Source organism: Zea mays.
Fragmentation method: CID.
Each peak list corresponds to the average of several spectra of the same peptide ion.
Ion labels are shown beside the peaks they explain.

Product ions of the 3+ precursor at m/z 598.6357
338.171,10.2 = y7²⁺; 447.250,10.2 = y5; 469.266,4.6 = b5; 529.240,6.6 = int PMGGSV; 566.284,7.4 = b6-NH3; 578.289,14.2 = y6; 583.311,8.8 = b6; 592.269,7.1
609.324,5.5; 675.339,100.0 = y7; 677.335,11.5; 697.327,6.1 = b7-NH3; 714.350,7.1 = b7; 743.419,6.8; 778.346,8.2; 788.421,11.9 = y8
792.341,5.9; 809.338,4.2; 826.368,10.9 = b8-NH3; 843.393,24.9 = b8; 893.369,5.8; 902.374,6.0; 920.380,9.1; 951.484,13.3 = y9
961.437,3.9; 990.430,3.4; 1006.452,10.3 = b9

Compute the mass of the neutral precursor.
1792.885 Da, calculated as (m/z − 1.00728) × 3.

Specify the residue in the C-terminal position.
Lysine [K].

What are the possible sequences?
IAGNLNMEYLPMGGSVK
Reliability: confident

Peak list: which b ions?
b5, b6, b7, b8 and b9.

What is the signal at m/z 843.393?
The m/z 843.393 peak is b8, meaning the first 8 residues (IAGNLNME), charge 1+.

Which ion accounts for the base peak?
The peak at m/z 675.339 is y7: the last 7 residues (PMGGSVK), charge 1+.